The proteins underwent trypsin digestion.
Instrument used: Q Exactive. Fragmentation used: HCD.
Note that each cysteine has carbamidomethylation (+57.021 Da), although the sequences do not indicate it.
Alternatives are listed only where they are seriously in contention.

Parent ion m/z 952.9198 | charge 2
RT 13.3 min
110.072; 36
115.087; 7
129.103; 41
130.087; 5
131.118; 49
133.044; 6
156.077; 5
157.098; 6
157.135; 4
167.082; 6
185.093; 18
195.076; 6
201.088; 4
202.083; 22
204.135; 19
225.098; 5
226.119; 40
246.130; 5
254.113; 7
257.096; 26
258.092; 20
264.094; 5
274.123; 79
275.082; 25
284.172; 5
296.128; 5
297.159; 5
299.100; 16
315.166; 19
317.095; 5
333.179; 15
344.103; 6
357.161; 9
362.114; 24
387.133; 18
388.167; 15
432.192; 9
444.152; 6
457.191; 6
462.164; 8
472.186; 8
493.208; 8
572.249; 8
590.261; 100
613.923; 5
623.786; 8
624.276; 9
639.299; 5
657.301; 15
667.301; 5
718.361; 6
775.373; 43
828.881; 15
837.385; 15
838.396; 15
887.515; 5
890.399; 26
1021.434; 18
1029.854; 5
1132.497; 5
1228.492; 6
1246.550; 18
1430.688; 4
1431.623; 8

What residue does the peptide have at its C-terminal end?
K (lysine).

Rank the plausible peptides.
LCNSPSPQMN[Deamidated]GKPCEGK (99%)

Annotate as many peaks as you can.
204.14 is y2, 333.18 is y3, 493.21 is y4, 590.26 is y5, 718.36 is y6, 775.37 is y7, 890.40 is y8, 1021.43 is y9, 1246.55 is y11, 623.79 is y11++, 667.30 is y12++, 274.12 is b2, 388.17 is b3, 572.25 is b5, 129.10 is y1-H2O, 130.09 is y1-NH3, 315.17 is y3-H2O, 1132.50 is y10-NH3, 457.19 is b4-H2O, 246.13 is a2, 157.10 is int(SP-CO), 167.08 is int(SP-H2O), 185.09 is int(SP), 202.08 is int(NS), 226.12 is int(PQ), 258.09 is int(PC), 275.08 is int(CN), 344.10 is int(CNS-H2O), 357.16 is int(PQM), 362.11 is int(CNS), 387.13 is int(PCE), 432.19 is int(MN[Deamidated]GK), 444.15 is int(PCEG), 472.19 is int(PQMN[Deamidated]), 657.30 is int(PQMN[Deamidated]GK), 133.04 is Imm-C(cam)

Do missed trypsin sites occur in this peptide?
There are none.

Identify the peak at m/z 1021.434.
m/z 1021.434 is due to y9, that is, the last 9 residues (MNGKPCEGK), charge 1+.

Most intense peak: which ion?
Ion y5 is the peak at m/z 590.261: the last 5 residues (PCEGK), charge 1+.